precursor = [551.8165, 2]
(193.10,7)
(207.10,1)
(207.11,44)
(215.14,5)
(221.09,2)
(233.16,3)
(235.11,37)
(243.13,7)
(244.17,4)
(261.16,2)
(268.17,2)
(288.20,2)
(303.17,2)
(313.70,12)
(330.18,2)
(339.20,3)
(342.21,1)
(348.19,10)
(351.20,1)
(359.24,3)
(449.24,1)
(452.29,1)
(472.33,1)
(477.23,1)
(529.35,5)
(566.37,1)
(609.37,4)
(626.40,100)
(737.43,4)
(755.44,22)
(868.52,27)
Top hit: SFLEPGLAIR
Estimated probability: 0.99
Could also be: -
Modified residues: none | Molecular formula: C51H83N13O14 | Calculated monoisotopic mass: 1101.6182 Da | Error: +0.2 ppm | Backbone bonds with an ion: 7 of 9 | Protein: UDP-3-O-acylglucosamine N-acyltransferase (lpxD, Q8KCQ3) | Residues: 301-310 | Taxon: Chlorobaculum tepidum | Measured neutral mass: 1101.618 Da | Order not fixed by the main ion series: S1-F2, I9-R10
Marked peaks:
(193.10,7) ?
(207.10,1) ?
(207.11,44) a2
(215.14,5) internal LE-CO
(221.09,2) ?
(233.16,3) internal FL-CO
(235.11,37) b2
(243.13,7) internal LE
(244.17,4) ?
(261.16,2) internal FL
(268.17,2) internal PGL
(288.20,2) y2
(303.17,2) ?
(313.70,12) y6^2+
(330.18,2) b3-H2O
(339.20,3) internal PGLA
(342.21,1) y3-NH3
(348.19,10) b3
(351.20,1) ?
(359.24,3) y3
(449.24,1) a4
(452.29,1) internal PGLAI
(472.33,1) y4
(477.23,1) b4
(529.35,5) y5
(566.37,1) ?
(609.37,4) y6-NH3
(626.40,100) y6
(737.43,4) y7-H2O
(755.44,22) y7
(868.52,27) y8

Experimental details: Sample origin: Chlorobaculum tepidum TLS. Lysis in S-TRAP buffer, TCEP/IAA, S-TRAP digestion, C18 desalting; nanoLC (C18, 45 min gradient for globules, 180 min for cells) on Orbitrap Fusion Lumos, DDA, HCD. Conditions of this sample: material: whole cell lysate; time: 20 hours post incubation. enzyme=trypsin. For these spectra the fragmentation method was HCD.